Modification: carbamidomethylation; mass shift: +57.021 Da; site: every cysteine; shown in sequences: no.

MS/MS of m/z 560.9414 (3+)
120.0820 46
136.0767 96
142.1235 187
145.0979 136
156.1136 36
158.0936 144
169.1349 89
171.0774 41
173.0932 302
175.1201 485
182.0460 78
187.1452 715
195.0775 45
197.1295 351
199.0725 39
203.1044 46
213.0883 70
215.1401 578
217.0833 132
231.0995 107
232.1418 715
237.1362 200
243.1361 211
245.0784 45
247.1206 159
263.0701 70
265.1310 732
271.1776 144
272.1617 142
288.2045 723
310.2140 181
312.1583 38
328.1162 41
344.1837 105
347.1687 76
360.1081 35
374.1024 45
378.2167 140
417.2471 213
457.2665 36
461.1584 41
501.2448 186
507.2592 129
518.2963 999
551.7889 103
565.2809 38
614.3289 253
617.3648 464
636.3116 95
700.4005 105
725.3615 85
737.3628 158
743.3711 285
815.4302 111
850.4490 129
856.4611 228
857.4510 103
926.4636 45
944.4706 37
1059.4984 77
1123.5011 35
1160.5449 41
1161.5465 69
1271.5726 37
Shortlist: {"ITLETDEDM(ox)VTEIR": "confident, 99%"}
Monoisotopic mass: 1679.7924 Da
Share of listed intensity explained: 54%
Backbone bonds with an ion: 8 of 13
Source protein: Splicing factor 3B subunit 3 (SF3B3, Q15393)
Location: 313-326
Protein's organism: Homo sapiens
Identified fragments: {"158.0936": "y1-NH3", "175.1201": "y1", "187.1452": "a2", "197.1295": "b2-H2O", "199.0725": "int. TD-H2O", "203.1044": "int. ET-CO", "213.0883": "int. ET-H2O", "215.1401": "b2", "217.0833": "int. TD", "231.0995": "int. ET", "243.1361": "int. LE", "245.0784": "int. DE", "263.0701": "int. DM(ox)", "271.1776": "y2-NH3", "288.2045": "y2", "310.2140": "b3-H2O", "344.1837": "int. TLE", "360.1081": "int. DED", "417.2471": "y3", "457.2665": "b4", "518.2963": "y4", "617.3648": "y5", "700.4005": "y6-CH4SO", "815.4302": "y7-CH4SO", "944.4706": "y8-CH4SO", "1059.4984": "y9-CH4SO", "1123.5011": "y9", "1160.5449": "y10-CH4SO"}

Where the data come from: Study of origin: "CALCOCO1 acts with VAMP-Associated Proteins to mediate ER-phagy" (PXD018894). This sample is of Homo sapiens origin. The study asks which proteins interact with the autophagy receptor CALCOCO1 and how it mediates ER-phagy. EGFP-CALCOCO1 was immunoprecipitated from stably expressing HEK293 cells and bound proteins were identified by mass spectrometry, filtered against a GFP control pull-down. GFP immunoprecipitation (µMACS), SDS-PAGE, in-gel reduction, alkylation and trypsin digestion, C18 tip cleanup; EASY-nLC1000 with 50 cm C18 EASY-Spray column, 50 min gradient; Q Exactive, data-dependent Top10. The sample: strain: Flp-In T-REx HEK293; material: cell lysate; genotype: stable expression of EGFP-CALCOCO1; treatment: bait: EGFP-CALCOCO1; extract: GFP immunoprecipitate. Protease: trypsin. The spectra come from Q Exactive, and fragmentation was by HCD.